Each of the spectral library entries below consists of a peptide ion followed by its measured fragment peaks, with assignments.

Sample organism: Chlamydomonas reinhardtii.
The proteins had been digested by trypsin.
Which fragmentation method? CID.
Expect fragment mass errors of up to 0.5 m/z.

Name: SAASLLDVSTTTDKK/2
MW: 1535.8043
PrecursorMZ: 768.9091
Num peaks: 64
275.3 83 y2
341.2 67
347.3 68
394.3 88
412.3 166 b5-H2O
430.4 79 b5
491.4 69 y4
525.4 128 b6-H2O
543.4 64 b6
592.4 101 y5
622.4 69
640.4 113 b7-H2O
649.4 160
654.5 313 y12 2+
658.5 129 b7
690.2 373 y13 2+
693.5 177 y6
703.5 77
704.4 402
705.5 126
711.0 100
712.2 60
720.5 74
732.4 60
733.4 78
736.5 66
737.6 72
739.3 120
740.4 89
745.5 67
746.6 102
747.4 139
750.6 439
751.5 378
752.4 87
754.2 78
756.5 71
757.4 122 b8
759.8 253 parent-H2O 2+
760.5 222
780.4 382 y7
781.5 115 y7 isotope
861.5 62 y8-H2O
879.5 517 y8
880.5 173 y8 isotope
896.4 151
976.6 82 y9-H2O
991.5 62
994.6 999 y9
995.5 362 y9 isotope
1027.5 190
1033.7 124
1089.6 73 y10-H2O
1107.6 833 y10
1108.7 396 y10 isotope
1140.5 119
1191.6 237
1220.7 179 y11
1221.7 75 y11 isotope
1262.6 118 b13
1263.6 59 b13 isotope
1268.6 211
1307.8 104 y12
1363.7 62
Match confidence: 99%

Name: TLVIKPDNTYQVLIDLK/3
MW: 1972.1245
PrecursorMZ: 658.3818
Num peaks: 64
215.6 34
314.7 52
342.6 18
361.6 29
375.7 32
427.8 29 b4
437.6 52
488.7 60
496.7 18
522.7 46
523.7 16
545.2 56
546.1 30
550.6 88
551.6 33
555.8 26 b5
556.8 17
559.8 29
564.5 28
565.3 28
573.5 31 b10 2+
587.5 18
601.7 110 y5
602.8 22 y5 isotope
628.7 28
629.6 16
638.0 76
640.7 64
641.7 34
687.1 39 b12 2+
687.8 26
700.8 103 y6
701.8 36 y6 isotope
710.4 18
719.6 26
743.7 32 b13 2+
744.6 19
747.6 284
748.6 107
749.5 20
774.3 50 y13 2+
793.0 22
793.7 22
800.8 34
811.7 19
821.9 27
828.7 170 y7
829.7 61 y7 isotope
830.6 119 y14 2+
831.2 132
857.5 16
858.2 20
860.6 17
871.0 21
871.9 103
880.4 999 y15 2+
900.5 21
914.5 17
964.6 17
982.6 50
983.5 21
991.6 26
1059.6 19
1145.6 23
Match confidence: 99%